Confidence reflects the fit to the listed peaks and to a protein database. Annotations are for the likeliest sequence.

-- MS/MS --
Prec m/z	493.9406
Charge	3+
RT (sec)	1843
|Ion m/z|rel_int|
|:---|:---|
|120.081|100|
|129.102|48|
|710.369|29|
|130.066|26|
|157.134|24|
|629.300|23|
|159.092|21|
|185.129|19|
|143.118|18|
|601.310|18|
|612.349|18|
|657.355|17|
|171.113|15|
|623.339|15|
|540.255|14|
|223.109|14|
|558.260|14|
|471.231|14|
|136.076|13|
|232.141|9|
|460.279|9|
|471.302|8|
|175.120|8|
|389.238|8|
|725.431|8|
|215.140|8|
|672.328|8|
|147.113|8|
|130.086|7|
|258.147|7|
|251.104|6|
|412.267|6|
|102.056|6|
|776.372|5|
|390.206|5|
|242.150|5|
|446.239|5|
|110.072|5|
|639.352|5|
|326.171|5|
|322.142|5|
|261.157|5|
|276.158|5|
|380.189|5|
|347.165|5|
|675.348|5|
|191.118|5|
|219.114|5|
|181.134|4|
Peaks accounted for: 147.11: y1, 276.16: y2, 389.24: y3, 460.28: y4, 623.34: y5, 710.37: y6, 657.36: b7, 129.10: y1-H2O, 130.09: y1-NH3, 258.15: y2-H2O, 130.07: y2-NH3++, 322.14: int SYA, 102.06: imm(E), 136.08: imm(Y)
Candidate: AKATVGEISYALEK
Match probability: 99%
Mods: none; Molecular formula: C66H110N16O22; Monoisotopic mass: 1478.7981 Da; Explained intensity: 31%; Backbone bonds with an ion: 7 of 13; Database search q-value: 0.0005; Taxon: Caulobacter vibrioides; Neutral mass: 1478.800 Da

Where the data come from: The sample comes from Caulobacter vibrioides. Cleavage enzyme: trypsin. Measured on Q Exactive Plus (HCD).